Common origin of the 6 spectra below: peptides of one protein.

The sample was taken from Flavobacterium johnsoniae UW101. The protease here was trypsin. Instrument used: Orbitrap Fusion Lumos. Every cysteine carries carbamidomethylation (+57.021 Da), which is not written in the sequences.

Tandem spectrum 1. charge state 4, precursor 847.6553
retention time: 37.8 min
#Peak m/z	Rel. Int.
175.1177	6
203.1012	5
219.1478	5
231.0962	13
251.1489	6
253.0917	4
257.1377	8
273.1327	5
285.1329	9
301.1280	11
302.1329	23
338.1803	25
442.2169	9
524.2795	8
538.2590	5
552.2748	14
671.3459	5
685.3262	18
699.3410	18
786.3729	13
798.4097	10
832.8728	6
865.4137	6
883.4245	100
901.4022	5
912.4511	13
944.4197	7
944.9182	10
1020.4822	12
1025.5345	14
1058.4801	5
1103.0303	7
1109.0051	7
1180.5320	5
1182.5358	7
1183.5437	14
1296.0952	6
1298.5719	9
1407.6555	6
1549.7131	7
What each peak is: 175.1177 y1, 203.1012 a2, 231.0962 b2, 251.1489 internal LH, 253.0917 internal HD, 257.1377 internal HF-CO, 273.1327 internal YH-CO, 285.1329 internal HF, 301.1280 internal YH, 302.1329 b3, 338.1803 y2, 442.2169 y7^2, 524.2795 a5, 538.2590 y4, 552.2748 b5, 671.3459 a6, 685.3262 y5, 699.3410 b6, 786.3729 y6, 798.4097 b7, 865.4137 y7-H2O, 883.4245 y7, 912.4511 b9, 944.4197 y15^2, 944.9182 y15^2 isotope, 1020.4822 y8, 1025.5345 b10, 1103.0303 b20^2, 1183.5437 y9, 1298.5719 y10
Call: TEALHFVGGIFTNLSHDHLDYHPTFAEYR (prob. 99%)

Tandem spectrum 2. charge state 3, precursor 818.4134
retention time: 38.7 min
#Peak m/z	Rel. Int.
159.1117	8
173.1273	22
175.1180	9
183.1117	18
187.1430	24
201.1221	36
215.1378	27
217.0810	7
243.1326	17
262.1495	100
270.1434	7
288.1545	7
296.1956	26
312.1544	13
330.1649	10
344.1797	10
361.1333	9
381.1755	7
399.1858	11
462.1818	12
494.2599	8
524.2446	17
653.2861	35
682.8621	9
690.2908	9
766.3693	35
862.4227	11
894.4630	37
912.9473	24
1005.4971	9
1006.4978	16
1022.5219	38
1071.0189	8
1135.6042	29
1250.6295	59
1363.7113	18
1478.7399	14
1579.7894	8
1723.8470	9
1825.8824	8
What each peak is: 173.1273 a2, 175.1180 y1, 183.1117 b2-H2O, 187.1430 internal TI-CO, 201.1221 b2, 215.1378 internal TI, 217.0810 internal ES, 243.1326 internal IE, 262.1495 y2, 270.1434 internal SVT-H2O, 288.1545 internal SVT, 296.1956 b3-H2O, 312.1544 internal IES-H2O, 330.1649 internal IES, 344.1797 internal TIE, 361.1333 internal GSTD, 524.2446 y4, 653.2861 y5, 766.3693 y6, 862.4227 y15^2, 894.4630 y7, 912.9473 y16^2, 1005.4971 y8-NH3, 1022.5219 y8, 1135.6042 y9, 1250.6295 y10, 1363.7113 y11, 1478.7399 y12, 1579.7894 y13, 1723.8470 y15
Call: VTIESVTGSTDIDIQKIEFDSR (prob. 99%)

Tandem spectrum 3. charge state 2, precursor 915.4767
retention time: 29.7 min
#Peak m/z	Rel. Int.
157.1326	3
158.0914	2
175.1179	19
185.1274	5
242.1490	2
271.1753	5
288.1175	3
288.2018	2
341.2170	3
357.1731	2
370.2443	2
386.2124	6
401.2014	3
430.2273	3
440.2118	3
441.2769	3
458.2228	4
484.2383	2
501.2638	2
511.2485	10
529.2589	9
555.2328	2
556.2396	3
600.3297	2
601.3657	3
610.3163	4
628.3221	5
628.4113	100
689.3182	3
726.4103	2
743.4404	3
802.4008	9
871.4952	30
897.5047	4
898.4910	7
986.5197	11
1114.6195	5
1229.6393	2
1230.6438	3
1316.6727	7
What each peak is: 157.1326 a2, 158.0914 y1-NH3, 175.1179 y1, 185.1274 b2, 288.1175 internal ATD, 386.2124 y3, 401.2014 b4, 689.3182 y6, 802.4008 y7, 986.5197 y9, 1114.6195 y10, 1229.6393 y11, 1230.6438 y11 isotope, 1316.6727 y12
Call: IATDLSDKAILTSDNPR (prob. 99%)

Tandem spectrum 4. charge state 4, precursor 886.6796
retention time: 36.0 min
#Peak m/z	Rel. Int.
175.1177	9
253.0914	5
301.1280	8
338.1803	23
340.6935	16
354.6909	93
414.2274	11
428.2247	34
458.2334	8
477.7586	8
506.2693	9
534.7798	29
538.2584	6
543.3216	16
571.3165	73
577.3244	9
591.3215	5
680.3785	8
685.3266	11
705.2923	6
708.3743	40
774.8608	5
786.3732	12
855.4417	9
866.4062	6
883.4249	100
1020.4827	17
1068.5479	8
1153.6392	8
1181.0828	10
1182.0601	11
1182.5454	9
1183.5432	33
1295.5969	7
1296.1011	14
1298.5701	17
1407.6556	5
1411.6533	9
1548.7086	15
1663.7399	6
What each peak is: 175.1177 y1, 253.0914 internal HD, 301.1280 internal YH, 338.1803 y2, 354.6909 b6^2, 428.2247 b7^2, 458.2334 b4, 477.7586 b8^2, 506.2693 b9^2, 534.7798 b10^2, 538.2584 y4, 543.3216 a5, 571.3165 b5, 591.3215 b11^2, 680.3785 a6, 685.3266 y5, 708.3743 b6, 774.8608 y12^2, 786.3732 y6, 855.4417 b7, 866.4062 y7-NH3, 883.4249 y7, 1020.4827 y8, 1068.5479 b10, 1181.0828 b21^2, 1183.5432 y9, 1295.5969 y22^2, 1296.1011 y22^2 isotope, 1298.5701 y10, 1411.6533 y11, 1548.7086 y12, 1663.7399 y13
Call: RTEALHFVGGIFTNLSHDHLDYHPTFAEYR (prob. 99%)

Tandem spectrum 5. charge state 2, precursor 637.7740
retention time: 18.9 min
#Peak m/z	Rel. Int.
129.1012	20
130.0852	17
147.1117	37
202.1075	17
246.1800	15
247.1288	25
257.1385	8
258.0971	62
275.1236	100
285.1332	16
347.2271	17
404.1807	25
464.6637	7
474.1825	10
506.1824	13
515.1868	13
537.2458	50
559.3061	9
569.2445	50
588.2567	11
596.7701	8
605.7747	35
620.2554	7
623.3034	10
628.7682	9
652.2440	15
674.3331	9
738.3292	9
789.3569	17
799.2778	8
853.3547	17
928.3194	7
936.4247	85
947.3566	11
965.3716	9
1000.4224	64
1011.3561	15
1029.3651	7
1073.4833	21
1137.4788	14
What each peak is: 129.1012 y1-H2O, 130.0852 y1-NH3, 147.1117 y1, 246.1800 y2, 247.1288 a2, 257.1385 internal HF-CO, 275.1236 b2, 285.1332 internal HF, 347.2271 y3, 404.1807 b3-H2O, 464.6637 b7^2, 506.1824 b8-H2O^2, 515.1868 b8^2, 537.2458 y9-CH4SO^2, 559.3061 y5-CH4SO, 569.2445 y9^2, 605.7747 precursor-CH4SO^2, 623.3034 y5, 628.7682 precursor-H2O^2, 652.2440 b5, 674.3331 y6-CH4SO, 738.3292 y6, 789.3569 y7-CH4SO, 799.2778 b6, 853.3547 y7, 928.3194 b7, 936.4247 y8-CH4SO, 965.3716 b8-CH4SO, 1000.4224 y8, 1011.3561 b8-H2O, 1029.3651 b8, 1073.4833 y9-CH4SO, 1137.4788 y9
Call: HHFDDM(ox)ETVK (prob. 99%)

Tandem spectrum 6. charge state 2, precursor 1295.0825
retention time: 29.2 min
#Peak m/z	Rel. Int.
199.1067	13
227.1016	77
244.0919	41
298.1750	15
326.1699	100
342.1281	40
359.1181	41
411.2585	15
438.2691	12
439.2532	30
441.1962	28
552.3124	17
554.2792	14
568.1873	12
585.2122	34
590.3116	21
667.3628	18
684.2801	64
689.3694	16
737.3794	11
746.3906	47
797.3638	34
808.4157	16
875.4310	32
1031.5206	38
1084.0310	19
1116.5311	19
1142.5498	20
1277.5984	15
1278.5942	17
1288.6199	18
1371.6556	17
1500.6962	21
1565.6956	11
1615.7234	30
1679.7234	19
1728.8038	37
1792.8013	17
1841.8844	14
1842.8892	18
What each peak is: 199.1067 internal PE-CO, 227.1016 internal PE, 244.0919 b2, 326.1699 internal PEV, 342.1281 internal EDP, 359.1181 b3, 438.2691 y3, 439.2532 internal PEVI, 441.1962 internal DPEV, 552.3124 y4, 568.1873 b5-NH3, 585.2122 b5, 667.3628 internal PEVILD, 684.2801 b6, 689.3694 y5, 746.3906 y6, 797.3638 b7, 875.4310 y7, 1031.5206 y9, 1142.5498 y10-NH3, 1288.6199 y11, 1371.6556 y12-CH4SO, 1500.6962 y13-CH4SO, 1615.7234 y14-CH4SO, 1679.7234 y14, 1728.8038 y15-CH4SO, 1792.8013 y15, 1841.8844 y16-CH4SO, 1842.8892 y16-CH4SO isotope
Call: NEDPEVILDEM(ox)EQGVEGHNYKK (prob. 99%)

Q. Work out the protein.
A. UDP-N-acetylmuramoyl-L-alanyl-D-glutamate--2,6-diaminopimelate ligase (murE, A5FIX9).

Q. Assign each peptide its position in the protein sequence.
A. VTIESVTGSTDIDIQKIEFDSR (11-32), RTEALHFVGGIFTNLSHDHLDYHPTFAEYR (189-218), TEALHFVGGIFTNLSHDHLDYHPTFAEYR (190-218), IATDLSDKAILTSDNPR (390-406), NEDPEVILDEMEQGVEGHNYKK (407-428), HHFDDMETVK (470-479).

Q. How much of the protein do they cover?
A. A total of 101 of 487 residues (21%).